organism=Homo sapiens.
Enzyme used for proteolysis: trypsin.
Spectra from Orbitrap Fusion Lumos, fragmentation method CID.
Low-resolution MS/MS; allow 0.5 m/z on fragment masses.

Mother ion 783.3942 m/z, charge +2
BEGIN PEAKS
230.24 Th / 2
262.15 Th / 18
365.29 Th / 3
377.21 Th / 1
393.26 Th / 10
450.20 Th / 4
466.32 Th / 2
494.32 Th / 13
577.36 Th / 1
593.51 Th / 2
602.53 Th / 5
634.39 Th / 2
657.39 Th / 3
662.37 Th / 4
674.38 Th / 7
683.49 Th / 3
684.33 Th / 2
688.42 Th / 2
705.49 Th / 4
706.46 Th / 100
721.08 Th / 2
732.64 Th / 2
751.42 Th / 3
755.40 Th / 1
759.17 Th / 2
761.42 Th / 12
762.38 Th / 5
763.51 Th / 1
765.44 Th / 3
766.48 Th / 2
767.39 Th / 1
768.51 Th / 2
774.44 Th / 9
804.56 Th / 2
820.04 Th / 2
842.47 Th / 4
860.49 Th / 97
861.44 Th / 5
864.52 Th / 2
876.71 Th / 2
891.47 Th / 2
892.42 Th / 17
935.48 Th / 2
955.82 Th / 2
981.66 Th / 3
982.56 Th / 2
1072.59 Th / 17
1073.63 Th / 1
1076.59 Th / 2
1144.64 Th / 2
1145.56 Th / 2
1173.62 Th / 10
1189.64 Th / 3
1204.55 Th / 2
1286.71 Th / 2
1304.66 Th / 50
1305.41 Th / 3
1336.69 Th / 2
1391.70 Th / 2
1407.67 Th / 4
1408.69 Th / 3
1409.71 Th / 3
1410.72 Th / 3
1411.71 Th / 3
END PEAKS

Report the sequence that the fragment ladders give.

Neutral precursor mass: 1564.774 Da, from m/z 783.3942 at charge 2+.

The y-ion series, read from the C-terminus, with a start of 19.018 (water plus a proton):
y2 262.15: +243.13 = a gap, perhaps D + Q, or E + N, or G + W, or R + S
y3 377.21: +115.06 = D
y? 674.38: +297.17 = a gap, perhaps C(+57.02) + H
y? 860.49: +186.11 = W
y? 1072.59: +212.10 = a gap, perhaps D + P, or L/I + V
y? 1173.62: +101.03 = T
Beyond the last y ion, up to the whole peptide (MH+): 392.16 = Y with the terminal +229.16

b ions: N-terminus first, starting mass one proton (1.007):
b1 393.26: +392.25 = Y with the terminal +229.16
b2 494.32: +101.06 = T
b4 706.46: +212.14 = a gap, perhaps D + P, or L/I + V
b5 892.42: +185.96 = W
b7 1076.59: +184.17 = a gap, perhaps A + L/I, or P + S
b8 1189.64: +113.05 = L/I
b9 1304.66: +115.02 = D
b10 1391.70: +87.04 = S
(MH+ - H2O) less the final b ion: 156.07 = R

What the steps support is [TMT6plex]-YT{212.14}W{184.17}LDSR; they leave the rest open. Each L may be isoleucine.

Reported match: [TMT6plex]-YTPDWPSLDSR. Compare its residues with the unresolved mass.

212.14 Da is PD, whose residues add up to 212.080.
184.17 Da is PS, whose residues add up to 184.085.
The whole peptide comes to 1564.772 Da, against 1564.774 measured.

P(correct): 0.99
Fragment ions:
m/z 262.15: y2 +SR
m/z 377.21: y3 +D
m/z 674.38: y6 +PSL
m/z 860.49: y7 +W
m/z 1072.59: y9 +PD
m/z 1173.62: y10 +T
m/z 393.26: b1 +[TMT6plex]-Y
m/z 494.32: b2 +T
m/z 706.46: b4 +PD
m/z 892.42: b5 +W
m/z 1076.59: b7 +PS
m/z 1189.64: b8 +L
m/z 1304.66: b9 +D
m/z 1391.70: b10 +S
m/z 657.39: y6-NH3
m/z 842.47: y7-H2O
m/z 365.29: a1
m/z 466.32: a2
m/z 774.44: precursor-H2O++
m/z 861.44: y7 iso1
m/z 1073.63: y9 iso1